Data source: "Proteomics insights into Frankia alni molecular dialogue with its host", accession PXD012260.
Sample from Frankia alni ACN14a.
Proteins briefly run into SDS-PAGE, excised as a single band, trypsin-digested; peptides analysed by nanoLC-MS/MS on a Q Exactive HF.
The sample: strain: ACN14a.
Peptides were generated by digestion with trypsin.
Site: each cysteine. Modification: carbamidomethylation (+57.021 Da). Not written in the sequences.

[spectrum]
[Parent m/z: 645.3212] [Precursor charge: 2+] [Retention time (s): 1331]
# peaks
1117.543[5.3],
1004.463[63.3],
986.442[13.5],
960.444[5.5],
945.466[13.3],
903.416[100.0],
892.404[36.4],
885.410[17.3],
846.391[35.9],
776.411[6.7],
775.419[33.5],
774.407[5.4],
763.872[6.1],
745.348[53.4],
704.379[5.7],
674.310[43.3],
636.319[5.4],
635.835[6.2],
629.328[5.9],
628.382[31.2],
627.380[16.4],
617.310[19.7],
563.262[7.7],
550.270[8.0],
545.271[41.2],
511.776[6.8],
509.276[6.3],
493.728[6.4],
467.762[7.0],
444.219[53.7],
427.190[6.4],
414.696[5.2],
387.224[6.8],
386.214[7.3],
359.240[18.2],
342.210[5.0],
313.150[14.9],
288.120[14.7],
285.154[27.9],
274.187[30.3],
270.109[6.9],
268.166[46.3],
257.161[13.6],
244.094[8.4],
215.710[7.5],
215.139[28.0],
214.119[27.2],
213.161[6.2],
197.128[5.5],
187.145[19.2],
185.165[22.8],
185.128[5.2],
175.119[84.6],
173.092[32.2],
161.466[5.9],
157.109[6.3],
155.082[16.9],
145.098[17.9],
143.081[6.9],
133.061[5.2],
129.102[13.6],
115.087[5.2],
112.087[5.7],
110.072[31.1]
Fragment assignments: y1+ (175.12) | y4+ (444.22) | y5+ (545.27) | y6+ (674.31) | y7+ (745.35) | y8+ (846.39) | y9+ (903.42) | y10+ (1004.46) | y11+ (1117.54) | b2+ (173.09) | b4+ (387.22) | y1-H2O+ (157.11) | y4-NH3+ (427.19) | y8-H2O++ (414.70) | y9-H2O+ (885.41) | y10-H2O++ (493.73) | y11-H2O++ (550.27) | b2-H2O+ (155.08) | b3-H2O+ (268.17) | a2+ (145.10) | parent-H2O++ (636.32) | int TL-CO (187.15) | int TL-H2O (197.13) | int TL (215.14) | int PGD (270.11) | immonium R-NH3 (112.09)
Candidate: ATLTGTAETPGDR
How sure: near certain, 99%
Elemental formula: C52H88N16O22 | Theoretical neutral mass: 1288.6259 Da | Error: +1.5 ppm | Share of listed intensity explained: 59% | Backbone bonds with an ion: 9 of 12 | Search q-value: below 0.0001 | Species: Frankia alni | Observed mass: 1288.628 Da | Order not fixed by the main ion series: A1-T2, P10-D12